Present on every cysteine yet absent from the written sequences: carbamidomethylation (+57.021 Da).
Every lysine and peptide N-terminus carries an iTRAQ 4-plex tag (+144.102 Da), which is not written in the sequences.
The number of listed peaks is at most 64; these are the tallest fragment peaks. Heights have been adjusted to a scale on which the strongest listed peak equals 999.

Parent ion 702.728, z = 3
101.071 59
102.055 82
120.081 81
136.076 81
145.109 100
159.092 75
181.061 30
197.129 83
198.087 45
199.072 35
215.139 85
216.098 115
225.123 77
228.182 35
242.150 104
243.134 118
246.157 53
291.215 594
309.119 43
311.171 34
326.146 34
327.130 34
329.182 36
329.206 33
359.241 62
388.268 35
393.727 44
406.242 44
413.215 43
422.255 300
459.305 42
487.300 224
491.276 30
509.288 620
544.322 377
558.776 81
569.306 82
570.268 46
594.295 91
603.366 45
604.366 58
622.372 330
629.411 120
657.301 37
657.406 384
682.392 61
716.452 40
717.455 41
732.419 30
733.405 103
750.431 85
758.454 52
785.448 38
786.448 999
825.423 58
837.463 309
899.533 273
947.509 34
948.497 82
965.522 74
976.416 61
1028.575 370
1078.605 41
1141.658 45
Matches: {"TLQGLEIELQSQLSMK": "likely, 70%", "TIQGLEIELQSQLSMK": "unlikely, 30%"}
I/L variants: identical fragment masses.
Neutral mass: 2105.162 Da
Peaks accounted for (best match): {"291.215": "y1", "422.255": "y2", "509.288": "y3", "622.372": "y4", "750.431": "y5", "837.463": "y6", "965.522": "y7", "1078.605": "y8", "246.157": "b1", "359.241": "b2", "487.300": "b3", "544.322": "b4", "657.406": "b5", "786.448": "b6", "899.533": "b7", "1028.575": "b8", "1141.658": "b9", "491.276": "y3-H2O", "604.366": "y4-H2O", "732.419": "y5-H2O", "733.405": "y5-NH3", "947.509": "y7-H2O", "948.497": "y7-NH3", "459.305": "a3", "629.411": "a5", "758.454": "a6", "198.087": "internal-QS-H2O", "215.139": "internal-LE-CO", "216.098": "internal-QS", "225.123": "internal-LE-H2O", "242.150": "internal-LQ", "243.134": "internal-LE", "311.171": "internal-LQS-H2O", "329.182": "internal-LQS", "101.071": "imm. Q", "102.055": "imm. E", "145.109": "intact tag"}

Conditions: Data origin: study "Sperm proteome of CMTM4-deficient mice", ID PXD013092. Material from Mus musculus was analysed. Experimental condition: material: sperm; itraq mix: Cmtm4 knockout and wild type. Protein digestion was performed with trypsin. Instrument | Q Exactive.